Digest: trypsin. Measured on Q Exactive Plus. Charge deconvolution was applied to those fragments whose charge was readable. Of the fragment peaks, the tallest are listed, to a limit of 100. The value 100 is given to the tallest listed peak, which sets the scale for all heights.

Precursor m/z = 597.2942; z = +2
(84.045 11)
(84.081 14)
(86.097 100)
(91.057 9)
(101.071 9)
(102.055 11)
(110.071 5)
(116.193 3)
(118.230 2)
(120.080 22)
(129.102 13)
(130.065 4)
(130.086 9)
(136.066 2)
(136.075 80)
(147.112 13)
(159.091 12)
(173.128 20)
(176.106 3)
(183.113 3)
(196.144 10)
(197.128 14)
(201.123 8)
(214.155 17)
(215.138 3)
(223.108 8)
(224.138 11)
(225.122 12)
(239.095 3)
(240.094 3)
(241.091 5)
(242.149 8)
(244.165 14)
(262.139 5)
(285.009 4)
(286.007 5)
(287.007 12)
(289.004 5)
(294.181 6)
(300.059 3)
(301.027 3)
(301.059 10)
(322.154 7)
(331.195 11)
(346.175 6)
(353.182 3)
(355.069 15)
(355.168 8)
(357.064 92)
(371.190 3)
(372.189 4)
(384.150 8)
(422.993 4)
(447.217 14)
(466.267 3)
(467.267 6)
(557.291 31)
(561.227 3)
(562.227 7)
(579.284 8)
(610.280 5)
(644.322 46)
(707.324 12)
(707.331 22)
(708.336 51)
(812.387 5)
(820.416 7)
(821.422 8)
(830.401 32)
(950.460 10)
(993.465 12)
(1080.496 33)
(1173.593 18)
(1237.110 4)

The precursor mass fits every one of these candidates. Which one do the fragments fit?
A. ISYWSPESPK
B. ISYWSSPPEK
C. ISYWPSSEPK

A, ISYWSPESPK. Count of matched b and y ions: 9 for A, 7 for B and 7 for C.

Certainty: 0.99
Peak assignments: immonium E-H2O = 84.045; immonium K-NH3 = 84.081; immonium L/I = 86.097; immonium E = 102.055; y1-H2O = 129.102; y1-NH3 = 130.086; immonium Y = 136.075; y1 = 147.112; immonium W = 159.091; a2 = 173.128; b2-H2O = 183.113; b2 = 201.123; y2 = 244.165; y3 = 331.195; b3-H2O = 346.175; y5 = 557.291; y6 = 644.322; y7-H2O = 812.387; y7 = 830.401; y8 = 993.465; y9 = 1080.496